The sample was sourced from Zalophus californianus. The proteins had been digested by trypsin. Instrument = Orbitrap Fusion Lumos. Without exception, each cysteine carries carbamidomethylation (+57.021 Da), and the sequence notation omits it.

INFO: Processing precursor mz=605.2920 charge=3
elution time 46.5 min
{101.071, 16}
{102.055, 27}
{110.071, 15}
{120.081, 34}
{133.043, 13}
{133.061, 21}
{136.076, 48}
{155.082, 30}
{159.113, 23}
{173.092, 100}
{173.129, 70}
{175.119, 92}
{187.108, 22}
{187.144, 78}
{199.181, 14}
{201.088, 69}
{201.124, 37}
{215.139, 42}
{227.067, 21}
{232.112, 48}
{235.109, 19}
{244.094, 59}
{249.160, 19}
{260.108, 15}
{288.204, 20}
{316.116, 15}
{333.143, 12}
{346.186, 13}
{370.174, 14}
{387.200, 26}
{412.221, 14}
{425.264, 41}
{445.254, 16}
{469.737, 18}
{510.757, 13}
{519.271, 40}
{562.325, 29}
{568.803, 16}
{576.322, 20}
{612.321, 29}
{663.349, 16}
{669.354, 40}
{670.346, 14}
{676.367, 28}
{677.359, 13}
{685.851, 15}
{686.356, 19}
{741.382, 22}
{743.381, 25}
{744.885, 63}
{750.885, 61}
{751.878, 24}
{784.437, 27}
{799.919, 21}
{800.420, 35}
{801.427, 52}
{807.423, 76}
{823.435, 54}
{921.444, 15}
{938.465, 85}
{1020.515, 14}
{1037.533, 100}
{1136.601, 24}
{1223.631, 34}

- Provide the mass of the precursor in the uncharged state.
  That works out to 1812.854 Da: (m/z − 1.00728) × 3.

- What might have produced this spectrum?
  AEDQFSVVDFNHHIR
Probability: 0.99
Also possible: none

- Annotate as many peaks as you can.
  y1 at 175.119 | y2 at 288.204 | y3 at 425.264 | y4 at 562.325 | y5 at 676.367 | y6 at 823.435 | y6++ at 412.221 | y7 at 938.465 | y7++ at 469.737 | y8 at 1037.533 | y8++ at 519.271 | y9 at 1136.601 | y9++ at 568.803 | y10 at 1223.631 | y10++ at 612.321 | y11++ at 685.851 | b2 at 201.088 | b3 at 316.116 | y7-NH3 at 921.444 | y8-NH3++ at 510.757 | a2 at 173.092 | SV-CO internal at 159.113 | SV internal at 187.108 | FS internal at 235.109 | DQ internal at 244.094 | imm(Q) at 101.071 | imm(E) at 102.055 | imm(H) at 110.071 | imm(F) at 120.081 | y11++ isotope at 686.356

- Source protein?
  Inter-alpha-trypsin inhibitor heavy chain H2 isoform X1 (ITIH2, A0A6J2CZC3), residues 342 to 356.

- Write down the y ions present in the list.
  y1, y2, y3, y4, y5, y6, y7, y8, y9, y10 and y11.

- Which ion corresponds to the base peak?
  m/z 173.092 corresponds to a2, i.e. the first 2 residues (AE), charge 1+, minus CO.

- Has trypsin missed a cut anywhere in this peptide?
  There are none.